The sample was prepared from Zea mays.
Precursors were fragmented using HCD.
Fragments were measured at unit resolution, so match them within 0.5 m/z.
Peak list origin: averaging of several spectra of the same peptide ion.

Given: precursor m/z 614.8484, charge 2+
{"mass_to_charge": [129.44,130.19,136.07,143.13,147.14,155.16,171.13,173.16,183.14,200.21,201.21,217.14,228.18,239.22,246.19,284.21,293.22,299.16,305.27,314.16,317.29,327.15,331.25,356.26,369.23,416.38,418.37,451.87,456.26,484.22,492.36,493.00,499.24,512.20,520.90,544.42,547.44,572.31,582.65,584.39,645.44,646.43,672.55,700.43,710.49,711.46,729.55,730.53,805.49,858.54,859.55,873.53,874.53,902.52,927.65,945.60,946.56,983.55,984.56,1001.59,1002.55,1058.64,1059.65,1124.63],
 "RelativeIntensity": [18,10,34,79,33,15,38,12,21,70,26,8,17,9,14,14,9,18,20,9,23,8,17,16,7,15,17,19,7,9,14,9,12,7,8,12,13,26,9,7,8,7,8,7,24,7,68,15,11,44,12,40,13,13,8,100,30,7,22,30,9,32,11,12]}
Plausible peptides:
- GILSEGQQVAVK (prob. 0.99)
Modified residues: none
Stretches of unproven order: G1-I2
Fragment annotation:
147.14 y1
246.19 y2
317.29 y3
416.38 y4
544.42 y5
672.55 y6
729.55 y7
858.54 y8
945.60 y9
1058.64 y10
171.13 b2
284.21 b3
983.55 b10
130.19 y1-NH3
228.18 y2-H2O
143.13 a2
730.53 y7 13C
859.55 y8 13C
946.56 y9 13C
1059.65 y10 13C